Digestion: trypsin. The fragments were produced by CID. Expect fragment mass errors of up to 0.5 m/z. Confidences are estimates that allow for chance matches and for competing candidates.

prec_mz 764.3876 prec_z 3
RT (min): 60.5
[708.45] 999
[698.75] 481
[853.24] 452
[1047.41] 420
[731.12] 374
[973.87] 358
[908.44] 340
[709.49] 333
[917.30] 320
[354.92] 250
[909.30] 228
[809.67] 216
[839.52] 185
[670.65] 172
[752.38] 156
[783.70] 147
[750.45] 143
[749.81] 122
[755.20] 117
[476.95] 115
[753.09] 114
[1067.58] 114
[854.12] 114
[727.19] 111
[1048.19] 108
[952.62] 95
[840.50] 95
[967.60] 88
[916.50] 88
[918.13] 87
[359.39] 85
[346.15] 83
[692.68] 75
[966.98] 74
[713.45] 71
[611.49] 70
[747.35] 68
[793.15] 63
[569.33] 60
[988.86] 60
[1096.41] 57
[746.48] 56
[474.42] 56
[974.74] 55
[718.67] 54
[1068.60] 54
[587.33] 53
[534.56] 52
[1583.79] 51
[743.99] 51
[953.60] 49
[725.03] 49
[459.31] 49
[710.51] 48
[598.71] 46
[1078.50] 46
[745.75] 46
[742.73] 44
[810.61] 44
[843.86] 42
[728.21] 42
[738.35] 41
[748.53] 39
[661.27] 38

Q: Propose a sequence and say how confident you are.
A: {"TPFLQSGTTYKDLMPHDLAR": "99%"}

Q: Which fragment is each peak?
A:
- b3, 346.15
- y6++, 354.92
- y3, 359.39
- b4, 459.31
- y4, 474.42
- y8++, 476.95
- b5, 587.33
- y10++, 598.71
- y5, 611.49
- b12++, 670.65
- y18+++, 698.75
- y6, 708.45
- y6 iso1, 709.49
- b7-H2O, 713.45
- b13++, 727.19
- b14-H2O++, 783.70
- y14++, 809.67
- y7, 839.52
- y7 iso1, 840.50
- y15++, 853.24
- b9-NH3, 916.50
- y16++, 917.30
- y8, 952.62
- y8 iso1, 953.60
- b17++, 966.98
- y17++, 973.87
- y18++, 1047.41
- y9, 1067.58
- y9 iso1, 1068.60
- b10-H2O, 1078.50
- b10, 1096.41
- b14, 1583.79